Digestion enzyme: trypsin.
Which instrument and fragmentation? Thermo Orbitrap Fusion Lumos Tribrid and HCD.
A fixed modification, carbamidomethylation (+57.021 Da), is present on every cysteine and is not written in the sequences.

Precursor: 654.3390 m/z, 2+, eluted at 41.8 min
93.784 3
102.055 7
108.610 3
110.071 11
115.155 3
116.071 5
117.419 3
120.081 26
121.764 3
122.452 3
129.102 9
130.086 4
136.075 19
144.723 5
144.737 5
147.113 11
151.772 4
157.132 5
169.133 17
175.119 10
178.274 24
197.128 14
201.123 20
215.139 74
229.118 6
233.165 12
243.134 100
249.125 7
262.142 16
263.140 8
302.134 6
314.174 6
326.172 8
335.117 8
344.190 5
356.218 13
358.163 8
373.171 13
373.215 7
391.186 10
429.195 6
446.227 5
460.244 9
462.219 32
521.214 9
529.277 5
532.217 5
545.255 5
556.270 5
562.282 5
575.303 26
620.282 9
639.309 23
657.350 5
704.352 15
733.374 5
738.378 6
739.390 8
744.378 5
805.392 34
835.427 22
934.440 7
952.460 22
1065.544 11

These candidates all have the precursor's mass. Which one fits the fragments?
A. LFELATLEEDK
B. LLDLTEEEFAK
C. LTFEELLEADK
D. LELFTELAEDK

Answer: D

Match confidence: 99%
What each peak is: 102.055 imm(E), 120.081 imm(F), 129.102 y1-H2O, 130.086 y1-NH3, 147.113 y1, 215.139 a2, 243.134 b2, 249.125 internal FT, 262.142 y2, 356.218 b3, 373.171 y3-H2O, 391.186 y3, 429.195 internal LAED, 462.219 y4, 575.303 y5, 704.352 y6, 733.374 b6, 805.392 y7, 952.460 y8, 1065.544 y9